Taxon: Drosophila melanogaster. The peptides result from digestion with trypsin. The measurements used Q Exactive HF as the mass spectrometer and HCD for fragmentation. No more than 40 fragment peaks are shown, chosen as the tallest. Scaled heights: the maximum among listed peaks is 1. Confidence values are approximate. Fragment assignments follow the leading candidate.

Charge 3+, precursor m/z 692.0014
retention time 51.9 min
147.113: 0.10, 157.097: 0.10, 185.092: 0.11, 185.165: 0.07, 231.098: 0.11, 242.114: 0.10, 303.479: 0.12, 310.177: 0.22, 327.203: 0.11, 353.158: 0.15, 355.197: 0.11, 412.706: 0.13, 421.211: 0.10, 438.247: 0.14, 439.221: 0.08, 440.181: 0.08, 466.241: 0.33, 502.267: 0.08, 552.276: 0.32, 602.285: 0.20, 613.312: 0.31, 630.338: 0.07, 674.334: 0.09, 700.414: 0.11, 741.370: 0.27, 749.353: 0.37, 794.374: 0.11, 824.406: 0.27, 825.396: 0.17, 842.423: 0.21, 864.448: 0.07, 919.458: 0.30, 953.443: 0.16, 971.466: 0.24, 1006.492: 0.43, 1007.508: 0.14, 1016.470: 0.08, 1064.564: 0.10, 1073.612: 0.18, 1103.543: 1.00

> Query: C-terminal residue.
Lysine, written K.

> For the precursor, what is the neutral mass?
In daltons, 2072.982, from (m/z − 1.00728) × 3.

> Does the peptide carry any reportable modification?
None to report.

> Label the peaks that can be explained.
y1 147.113, internal PS-CO 157.097, internal PS 185.092, internal TE 231.098, internal PSG 242.114, y2 310.177, b4 353.158, internal PSGI 355.197, b8-H2O++ 412.706, y3-H2O 421.211, a5 438.247, y3 439.221, internal FYE 440.181, b5 466.241, internal PSGIF 502.267, y9++ 552.276, y4 602.285, b6 613.312, b7 741.370, y5 749.353, b8-H2O 824.406, b8-NH3 825.396, b8 842.423, y7 919.458, b9-H2O 953.443, b9 971.466, y8 1006.492, y9 1103.543

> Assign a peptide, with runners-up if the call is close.
GSAHLFQTEPSGIFYEYK, probability 0.99

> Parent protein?
Proteasome subunit alpha type-7-1 (Prosalpha4, P22769), residues 142 to 159.